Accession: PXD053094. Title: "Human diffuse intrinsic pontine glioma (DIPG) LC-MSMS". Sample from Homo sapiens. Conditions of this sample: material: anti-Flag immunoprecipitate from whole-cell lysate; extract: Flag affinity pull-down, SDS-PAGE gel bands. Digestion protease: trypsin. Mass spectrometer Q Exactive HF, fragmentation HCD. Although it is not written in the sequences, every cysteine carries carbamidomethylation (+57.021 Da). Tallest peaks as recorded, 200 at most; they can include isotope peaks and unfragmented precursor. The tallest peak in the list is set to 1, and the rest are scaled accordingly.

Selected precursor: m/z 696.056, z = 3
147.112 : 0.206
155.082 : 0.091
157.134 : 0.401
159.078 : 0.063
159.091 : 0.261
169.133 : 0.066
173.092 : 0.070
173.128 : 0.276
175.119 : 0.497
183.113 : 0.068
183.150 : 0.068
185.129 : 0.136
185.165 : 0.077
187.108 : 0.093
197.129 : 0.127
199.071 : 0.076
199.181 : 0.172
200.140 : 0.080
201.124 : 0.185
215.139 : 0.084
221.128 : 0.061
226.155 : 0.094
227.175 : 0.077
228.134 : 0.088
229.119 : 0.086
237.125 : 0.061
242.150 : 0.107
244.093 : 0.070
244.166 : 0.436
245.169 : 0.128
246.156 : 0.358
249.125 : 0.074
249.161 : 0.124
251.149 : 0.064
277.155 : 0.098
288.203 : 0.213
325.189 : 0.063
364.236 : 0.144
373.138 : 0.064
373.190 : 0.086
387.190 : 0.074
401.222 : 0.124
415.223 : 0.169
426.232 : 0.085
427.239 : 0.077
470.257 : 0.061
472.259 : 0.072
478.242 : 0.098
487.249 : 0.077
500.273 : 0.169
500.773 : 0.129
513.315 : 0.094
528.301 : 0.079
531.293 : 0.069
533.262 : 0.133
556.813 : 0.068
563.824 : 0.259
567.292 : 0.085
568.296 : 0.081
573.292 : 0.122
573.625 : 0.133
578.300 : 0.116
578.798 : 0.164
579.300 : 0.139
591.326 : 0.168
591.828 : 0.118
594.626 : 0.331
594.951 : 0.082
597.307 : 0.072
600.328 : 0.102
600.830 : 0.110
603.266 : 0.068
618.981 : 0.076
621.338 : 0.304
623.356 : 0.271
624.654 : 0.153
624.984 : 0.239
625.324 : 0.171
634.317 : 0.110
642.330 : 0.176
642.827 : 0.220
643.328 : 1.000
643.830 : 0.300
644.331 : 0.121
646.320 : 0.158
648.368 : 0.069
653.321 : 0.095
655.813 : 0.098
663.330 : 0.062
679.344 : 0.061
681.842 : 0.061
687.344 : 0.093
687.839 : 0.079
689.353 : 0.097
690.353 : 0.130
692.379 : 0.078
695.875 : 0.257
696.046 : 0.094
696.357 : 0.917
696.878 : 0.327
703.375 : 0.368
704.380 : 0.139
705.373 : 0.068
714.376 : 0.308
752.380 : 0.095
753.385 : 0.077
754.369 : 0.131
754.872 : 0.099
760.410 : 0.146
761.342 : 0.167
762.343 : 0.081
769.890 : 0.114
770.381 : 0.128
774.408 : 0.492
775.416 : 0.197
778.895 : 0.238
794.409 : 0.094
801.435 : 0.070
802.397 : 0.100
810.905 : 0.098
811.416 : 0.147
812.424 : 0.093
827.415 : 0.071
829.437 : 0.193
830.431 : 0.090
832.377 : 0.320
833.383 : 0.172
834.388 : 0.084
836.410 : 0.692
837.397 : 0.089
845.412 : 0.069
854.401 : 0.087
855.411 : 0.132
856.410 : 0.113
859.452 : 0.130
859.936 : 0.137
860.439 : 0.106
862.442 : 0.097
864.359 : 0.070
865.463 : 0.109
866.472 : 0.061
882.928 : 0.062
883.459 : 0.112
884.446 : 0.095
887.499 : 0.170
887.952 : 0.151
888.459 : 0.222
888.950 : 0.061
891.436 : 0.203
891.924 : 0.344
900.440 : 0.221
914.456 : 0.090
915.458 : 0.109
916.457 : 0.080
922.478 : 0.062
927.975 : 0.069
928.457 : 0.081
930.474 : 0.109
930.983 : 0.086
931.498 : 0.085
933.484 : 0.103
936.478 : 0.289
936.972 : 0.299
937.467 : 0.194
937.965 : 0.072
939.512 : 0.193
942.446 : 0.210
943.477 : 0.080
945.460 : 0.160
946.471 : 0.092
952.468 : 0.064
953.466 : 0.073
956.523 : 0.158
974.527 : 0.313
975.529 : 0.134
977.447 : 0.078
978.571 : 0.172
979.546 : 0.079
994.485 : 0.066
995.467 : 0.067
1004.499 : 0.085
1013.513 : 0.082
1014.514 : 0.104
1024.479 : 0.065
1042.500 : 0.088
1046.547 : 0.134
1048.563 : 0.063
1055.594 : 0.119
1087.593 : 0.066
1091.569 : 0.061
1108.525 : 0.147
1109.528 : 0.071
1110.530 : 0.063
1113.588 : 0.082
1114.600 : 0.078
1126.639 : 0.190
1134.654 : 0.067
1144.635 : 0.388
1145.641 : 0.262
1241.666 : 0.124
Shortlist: {"ILHVDNHIGISIAGLTADAR": "99%"}
PTMs: none; Theoretical neutral mass: 2085.1331 Da; Intensity explained: 22%; Bond coverage: 13 of 19; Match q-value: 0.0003; Protein: Proteasome subunit alpha type-1 (PSMA1, P25786); Protein's organism: Homo sapiens; Order not shown by the fragments: V4-N6, G14-L15, T16-D18
Fragment ions: 175.12 [y1], 199.18 [a2], 227.18 [b2], 242.15 [internal-IAG], 246.16 [y2], 364.24 [b3], 415.22 [b7^2], 500.27 [b9^2], 500.77 [b9^2 isotope], 533.26 [y5], 556.81 [b10^2], 563.82 [y12-H2O^2], 591.33 [b11-H2O^2], 591.83 [b11-H2O^2 isotope], 600.33 [b11^2], 600.83 [b11^2 isotope], 648.37 [b12-NH3^2], 692.38 [b6], 703.38 [y7], 704.38 [y7 isotope], 774.41 [y8], 775.42 [y8 isotope], 801.44 [a7], 811.42 [b7-H2O], 812.42 [b7-H2O isotope], 829.44 [b7], 887.50 [y9], 930.47 [y18^2], 930.98 [y18^2 isotope], 956.52 [b19^2], 974.53 [y10], 975.53 [y10 isotope], 1087.59 [y11], 1126.64 [y12-H2O], 1144.64 [y12], 1145.64 [y12 isotope]